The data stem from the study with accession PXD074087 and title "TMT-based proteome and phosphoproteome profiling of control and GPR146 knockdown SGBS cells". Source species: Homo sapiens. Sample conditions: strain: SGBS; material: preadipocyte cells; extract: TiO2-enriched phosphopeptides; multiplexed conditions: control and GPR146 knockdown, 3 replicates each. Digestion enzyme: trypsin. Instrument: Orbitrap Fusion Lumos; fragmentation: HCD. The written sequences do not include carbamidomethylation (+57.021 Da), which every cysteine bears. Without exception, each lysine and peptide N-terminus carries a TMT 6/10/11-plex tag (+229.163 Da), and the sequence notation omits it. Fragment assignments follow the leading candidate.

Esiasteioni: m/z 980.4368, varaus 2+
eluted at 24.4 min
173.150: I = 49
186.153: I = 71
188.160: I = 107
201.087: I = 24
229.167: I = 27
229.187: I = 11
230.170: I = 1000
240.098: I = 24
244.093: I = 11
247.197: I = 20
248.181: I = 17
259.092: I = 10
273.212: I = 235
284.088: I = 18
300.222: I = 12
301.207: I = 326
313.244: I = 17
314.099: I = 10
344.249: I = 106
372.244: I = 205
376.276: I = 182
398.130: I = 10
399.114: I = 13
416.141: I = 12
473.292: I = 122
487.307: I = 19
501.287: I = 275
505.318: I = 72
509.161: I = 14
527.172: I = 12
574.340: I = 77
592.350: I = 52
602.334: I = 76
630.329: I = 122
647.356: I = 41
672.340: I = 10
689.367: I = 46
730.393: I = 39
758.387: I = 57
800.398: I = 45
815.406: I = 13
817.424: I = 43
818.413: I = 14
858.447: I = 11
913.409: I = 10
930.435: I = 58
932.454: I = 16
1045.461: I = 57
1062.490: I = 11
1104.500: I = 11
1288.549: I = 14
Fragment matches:
* 201.087 = internal-AE
* 230.170 = cleaved tag
* 244.093 = internal-DQ
* 259.092 = internal-EE
* 273.212 = a1
* 301.207 = b1
* 344.249 = a2
* 372.244 = b2
* 376.276 = y1
* 416.141 = internal-QGDD
* 473.292 = a3
* 487.307 = y2-H2O
* 501.287 = b3
* 505.318 = y2
* 574.340 = y3-H3PO4
* 602.334 = a4
* 630.329 = b4
* 689.367 = y4-H3PO4
* 730.393 = a5
* 758.387 = b5
* 815.406 = b6
* 817.424 = y5-H3PO4
* 913.409 = b7-NH3
* 930.435 = b7
* 932.454 = y6-H3PO4
* 1045.461 = b8
* 1104.500 = y8-H3PO4
* 1288.549 = b10
First choice: AAEEQGDDQDS[Phospho]EK 99%
Elemental formula: C70[13C]8H125N18[15N]2O36P
Theoretical neutral mass: 1958.8512 Da
Error: +4.0 ppm
Source protein: Heterogeneous nuclear ribonucleoprotein U-like protein 2 (HNRNPUL2, Q1KMD3)
Residues: 175-187
Taxon: Homo sapiens
Neutral mass: 1958.859 Da